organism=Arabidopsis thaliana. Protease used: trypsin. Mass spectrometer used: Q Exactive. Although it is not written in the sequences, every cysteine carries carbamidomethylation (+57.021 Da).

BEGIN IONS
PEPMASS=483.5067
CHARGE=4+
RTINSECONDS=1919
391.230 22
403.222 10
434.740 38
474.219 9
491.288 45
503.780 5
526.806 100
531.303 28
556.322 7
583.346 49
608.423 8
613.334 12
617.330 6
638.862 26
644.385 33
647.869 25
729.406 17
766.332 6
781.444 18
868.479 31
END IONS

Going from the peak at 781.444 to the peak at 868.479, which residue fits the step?
That is a gap of 87.035, so it matches serine (S) (residue mass 87.032).

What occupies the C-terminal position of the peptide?
It is arginine (R).

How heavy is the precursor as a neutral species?
Subtract 1.00728 from the m/z and multiply the result by 4: 1929.998 Da.

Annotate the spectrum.
531.303 = y4 | 644.385 = y5 +I | 781.444 = y6 +H | 391.230 = y6²⁺ | 868.479 = y7 +S | 434.740 = y7²⁺ | 491.288 = y8²⁺ +L | 526.806 = y9²⁺ +A | 583.346 = y10²⁺ +I | 647.869 = y11²⁺ +E | 729.406 = y12²⁺ +Y | 474.219 = b5 | 766.332 = b7 +YE | 638.862 = y11-H2O²⁺

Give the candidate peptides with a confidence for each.
LSDSAYEIALSHIKNNR, confident

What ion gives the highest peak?
Ion: y9²⁺. m/z: 526.806. Corresponds to the last 9 residues (ALSHIKNNR), charge 2+.

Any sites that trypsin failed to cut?
1: after K14.

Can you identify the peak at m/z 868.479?
Ion y7 is the peak at m/z 868.479: the last 7 residues (SHIKNNR), charge 1+.

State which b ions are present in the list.
b5 and b7.